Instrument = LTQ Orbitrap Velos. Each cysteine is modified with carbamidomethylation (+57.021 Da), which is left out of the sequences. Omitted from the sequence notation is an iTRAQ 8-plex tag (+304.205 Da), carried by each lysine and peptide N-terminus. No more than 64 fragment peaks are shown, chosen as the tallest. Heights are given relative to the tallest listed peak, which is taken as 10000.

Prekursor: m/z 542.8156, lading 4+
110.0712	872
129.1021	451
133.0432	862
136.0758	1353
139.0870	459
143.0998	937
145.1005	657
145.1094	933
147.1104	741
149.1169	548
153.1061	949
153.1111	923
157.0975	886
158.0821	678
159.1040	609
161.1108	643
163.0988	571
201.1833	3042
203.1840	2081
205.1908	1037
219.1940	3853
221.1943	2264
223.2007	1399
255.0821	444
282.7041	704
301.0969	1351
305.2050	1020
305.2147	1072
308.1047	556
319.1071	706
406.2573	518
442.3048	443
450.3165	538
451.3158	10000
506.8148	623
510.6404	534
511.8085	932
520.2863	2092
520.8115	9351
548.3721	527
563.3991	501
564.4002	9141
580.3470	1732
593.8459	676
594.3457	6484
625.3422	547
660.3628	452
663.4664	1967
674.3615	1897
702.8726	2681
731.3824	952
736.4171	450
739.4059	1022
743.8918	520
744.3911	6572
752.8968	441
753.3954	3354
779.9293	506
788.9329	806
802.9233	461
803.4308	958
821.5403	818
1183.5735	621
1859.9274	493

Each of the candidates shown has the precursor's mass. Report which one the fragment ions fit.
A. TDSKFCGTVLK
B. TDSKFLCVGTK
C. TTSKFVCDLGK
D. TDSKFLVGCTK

It's A: TDSKFCGTVLK. Tally of matched b and y ions: 12 for A, 5 for B, 3 for C and 4 for D.

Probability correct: 99%
Ion assignments:
  451.3158 y1
  564.4002 y2
  282.7041 y2++
  663.4664 y3
  821.5403 y5
  406.2573 b1
  520.8115 b4++
  594.3457 b5++
  674.3615 b6++
  702.8726 b7++
  753.3954 b8++
  802.9233 b9++
  511.8085 b4-H2O++
  744.3911 b8-H2O++
  301.0969 internal CGT-H2O
  308.1047 internal FC
  319.1071 internal CGT
  133.0432 immonium C(cam)
  305.2147 intact tag